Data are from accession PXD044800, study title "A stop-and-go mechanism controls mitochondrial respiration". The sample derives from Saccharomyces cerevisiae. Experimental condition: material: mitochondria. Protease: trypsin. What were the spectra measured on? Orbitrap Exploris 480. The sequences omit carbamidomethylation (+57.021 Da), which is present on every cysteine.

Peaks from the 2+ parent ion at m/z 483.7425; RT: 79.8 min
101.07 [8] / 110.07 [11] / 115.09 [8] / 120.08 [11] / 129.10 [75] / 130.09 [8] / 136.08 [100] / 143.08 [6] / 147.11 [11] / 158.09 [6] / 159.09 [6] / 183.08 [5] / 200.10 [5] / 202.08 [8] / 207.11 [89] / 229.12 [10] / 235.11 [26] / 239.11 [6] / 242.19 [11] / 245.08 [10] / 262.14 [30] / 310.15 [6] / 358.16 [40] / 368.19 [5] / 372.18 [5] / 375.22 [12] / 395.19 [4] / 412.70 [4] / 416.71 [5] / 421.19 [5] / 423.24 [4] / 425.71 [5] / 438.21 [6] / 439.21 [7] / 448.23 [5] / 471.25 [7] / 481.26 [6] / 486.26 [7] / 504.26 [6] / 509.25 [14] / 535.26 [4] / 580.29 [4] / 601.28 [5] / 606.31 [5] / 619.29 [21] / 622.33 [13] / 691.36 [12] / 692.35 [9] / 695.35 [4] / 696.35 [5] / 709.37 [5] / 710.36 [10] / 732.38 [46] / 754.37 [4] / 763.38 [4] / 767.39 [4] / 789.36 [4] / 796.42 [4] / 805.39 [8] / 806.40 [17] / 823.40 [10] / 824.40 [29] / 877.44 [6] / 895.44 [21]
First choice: AYLDELKD (prob. 99%)
Elemental formula: C43H67N9O16; Share of listed intensity explained: 54%; Bonds covered: 6 of 7; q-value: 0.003; Protein: Cytochrome c oxidase subunit 6, mitochondrial (COX6, P00427); Position in protein: 123-130; Measured neutral mass: 965.470 Da
Peaks accounted for: 136.08 imm(Y) | 207.11 a2 | 229.12 LD internal | 235.11 b2 | 242.19 LK internal | 245.08 DE internal | 262.14 y2 | 310.15 y5(2+) | 358.16 LDE internal | 375.22 y3 | 439.21 y7-H2O(2+) | 448.23 y7(2+) | 471.25 LDEL internal | 486.26 y4-H2O | 504.26 y4 | 601.28 y5-H2O | 619.29 y5 | 732.38 y6 | 877.44 y7-H2O | 895.44 y7